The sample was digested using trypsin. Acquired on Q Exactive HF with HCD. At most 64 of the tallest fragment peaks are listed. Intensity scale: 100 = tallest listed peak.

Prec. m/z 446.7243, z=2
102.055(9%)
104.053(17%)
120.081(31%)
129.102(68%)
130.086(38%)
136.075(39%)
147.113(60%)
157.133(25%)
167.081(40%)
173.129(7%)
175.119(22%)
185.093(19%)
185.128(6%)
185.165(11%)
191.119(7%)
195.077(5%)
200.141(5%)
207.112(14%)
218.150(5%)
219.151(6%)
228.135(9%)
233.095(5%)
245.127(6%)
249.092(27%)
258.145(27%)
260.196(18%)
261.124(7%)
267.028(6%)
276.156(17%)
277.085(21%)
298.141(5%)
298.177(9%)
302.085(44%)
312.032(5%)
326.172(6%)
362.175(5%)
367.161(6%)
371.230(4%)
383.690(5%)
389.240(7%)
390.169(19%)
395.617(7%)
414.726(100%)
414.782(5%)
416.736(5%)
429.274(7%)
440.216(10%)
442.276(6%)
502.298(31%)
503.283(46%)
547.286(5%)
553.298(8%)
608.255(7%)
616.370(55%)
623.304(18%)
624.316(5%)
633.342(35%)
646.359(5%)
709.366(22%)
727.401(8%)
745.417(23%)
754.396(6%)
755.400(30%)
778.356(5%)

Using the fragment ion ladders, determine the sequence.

In neutral form, the 2+ precursor at m/z 446.7243 has a mass of 891.434 Da.

y-ion ladder, read starting at the C-terminus, from H2O plus a proton (19.018):
y1 147.113: +128.095 = K
y2 276.156: +129.043 = E
y3 389.240: +113.084 = L/I
y4 503.283: +114.043 = N
y5 616.370: +113.087 = L/I
y6 745.417: +129.047 = E
Mass difference, last y ion to MH+: 147.02 = M(+15.99)

b series read N-terminus first; origin at a proton (1.007):
b2 277.085: +276.078 = a gap that fits E + M(+15.99) (order open)
b3 390.169: +113.084 = L/I

The peptide assignment is M(ox)EINLEK, for which the calculated mass is 891.437 Da. Caveat: nothing in these steps tells L from I.

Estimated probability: 99%
Fragment matches:
102.055: immonium E
104.053: immonium M
129.102: y1-H2O
130.086: y1-NH3
147.113: y1
249.092: a2
258.145: y2-H2O
276.156: y2
277.085: b2
326.172: b3-CH4SO
362.175: a3
371.230: y3-H2O
389.240: y3
390.169: b3
414.726: prec-CH4SO++
440.216: b4-CH4SO
503.283: y4
553.298: b5-CH4SO
616.370: y5
727.401: y6-H2O
745.417: y6